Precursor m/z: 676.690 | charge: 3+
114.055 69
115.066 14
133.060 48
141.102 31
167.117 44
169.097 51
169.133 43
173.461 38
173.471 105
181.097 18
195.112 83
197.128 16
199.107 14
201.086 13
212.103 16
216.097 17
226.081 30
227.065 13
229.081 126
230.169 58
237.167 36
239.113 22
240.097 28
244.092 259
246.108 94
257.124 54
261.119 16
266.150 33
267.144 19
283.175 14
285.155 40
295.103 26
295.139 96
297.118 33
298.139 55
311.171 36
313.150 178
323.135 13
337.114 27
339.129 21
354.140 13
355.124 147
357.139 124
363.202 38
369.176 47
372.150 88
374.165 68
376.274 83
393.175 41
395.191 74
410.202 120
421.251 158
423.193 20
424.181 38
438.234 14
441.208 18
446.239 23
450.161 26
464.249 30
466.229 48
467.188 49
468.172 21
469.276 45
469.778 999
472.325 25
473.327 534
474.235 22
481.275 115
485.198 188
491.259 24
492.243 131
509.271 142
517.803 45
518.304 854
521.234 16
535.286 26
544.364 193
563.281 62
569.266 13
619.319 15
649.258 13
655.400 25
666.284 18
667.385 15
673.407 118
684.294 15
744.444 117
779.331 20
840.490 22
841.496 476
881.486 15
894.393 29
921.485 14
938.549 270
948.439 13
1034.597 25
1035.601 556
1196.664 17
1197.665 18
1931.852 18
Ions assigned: 469.778: y7++, 518.304: y8++, 1035.601: y8+, 473.327: y2+, 841.496: y6+, 938.549: y7+, 244.092: int. DQ, 544.364: y3+, 485.198: b4+, 313.150: int. PTN, 421.251: y6++, 509.271: int. PTNPV, 492.243: int. PPPAE, 229.081: b2+, 357.139: b3+, 410.202: int. PTNP, 673.407: y4+, 744.444: y5+, 295.139: int. PTN-H2O, 372.150: int. DQQ, 376.274: y1+, 195.112: int. PP, 395.191: int. PPAE, 114.055: b1+, 563.281: int. PPPAEA, 230.169: whole tag, 298.139: int. PAE, 257.124: int. QQ, 169.097: int. PA, 467.188: b4-H2O+, 466.229: int. PPAEA, 369.176: int. PAEA, 167.117: int. PP-CO, 169.133: int. PV-CO, 363.202: int. PPPA, 237.167: y2++, 311.171: int. NPV, 266.150: int. PPA, 141.102: int. PA-CO, 894.393: b8+, 655.400: y4-H2O+, 468.172: b4-NH3+, 339.129: b3-H2O+, 779.331: b7-H2O+, 181.097: int. PT-H2O, 441.208: int. QPTN, 216.097: int. TN, 197.128: int. PV, 212.103: int. NP, 199.107: int. PT, 201.086: a2+
Best hit: [Acetyl]-ADQQPTNPVPPPAEAPK[TMT6plex] (0.99)
Modifications: acetylation on the N-terminus and a TMT 6/10/11-plex tag on K17; Theoretical neutral mass: 2027.0527 Da; Backbone bonds with an ion: 13 of 16; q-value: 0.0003; Measured neutral mass: 2027.048 Da; Stretches of unproven order: P5-P8

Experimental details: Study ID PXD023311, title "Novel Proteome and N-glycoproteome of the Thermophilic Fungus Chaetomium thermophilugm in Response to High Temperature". Sample from Thermochaetoides thermophila. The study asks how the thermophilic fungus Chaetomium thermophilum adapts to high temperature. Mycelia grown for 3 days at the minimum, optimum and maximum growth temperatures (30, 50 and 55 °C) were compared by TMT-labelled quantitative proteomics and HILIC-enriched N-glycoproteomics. Experimental condition: strain: CGMCC 3.17990; material: mycelium; medium: CCM medium; time: 3 days growth; temperature: 30, 50 and 55 °C mixed in one TMT set; fraction: 4. Digestion protease: trypsin. The instrument in this experiment was Q Exactive Plus; ions were fragmented by HCD.